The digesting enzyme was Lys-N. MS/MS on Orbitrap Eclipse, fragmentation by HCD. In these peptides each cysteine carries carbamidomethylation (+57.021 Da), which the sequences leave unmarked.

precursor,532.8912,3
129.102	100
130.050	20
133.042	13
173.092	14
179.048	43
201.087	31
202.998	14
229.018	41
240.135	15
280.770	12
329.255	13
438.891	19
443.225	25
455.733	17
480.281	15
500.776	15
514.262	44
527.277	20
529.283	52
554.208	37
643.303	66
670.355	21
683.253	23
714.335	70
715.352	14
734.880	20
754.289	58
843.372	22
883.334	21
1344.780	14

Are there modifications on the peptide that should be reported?
No, none.

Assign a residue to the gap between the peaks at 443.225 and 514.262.
Here the gap is 71.037, a match for alanine (A) with its residue mass of 71.037.

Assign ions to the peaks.
133.04 -> immonium C(cam), 173.09 -> internal EA-28, 179.05 -> y1, 201.09 -> internal EA, 443.23 -> b5, 514.26 -> b6, 554.21 -> y4, 643.30 -> b7, 683.25 -> y5, 714.34 -> b8, 754.29 -> y6, 843.37 -> b9, 883.33 -> y7

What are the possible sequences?
KGGEAAEAEAEKCSC
Chance of being right: 0.99

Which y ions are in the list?
y1, y4, y5, y6 and y7.

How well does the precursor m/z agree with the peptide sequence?
From the calculated m/z, 532.8925, an error of -2.4 ppm follows.

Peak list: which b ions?
b5, b6, b7, b8 and b9.

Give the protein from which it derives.
Metallothionein-3 (MT3, P25713), residues 52 to 66.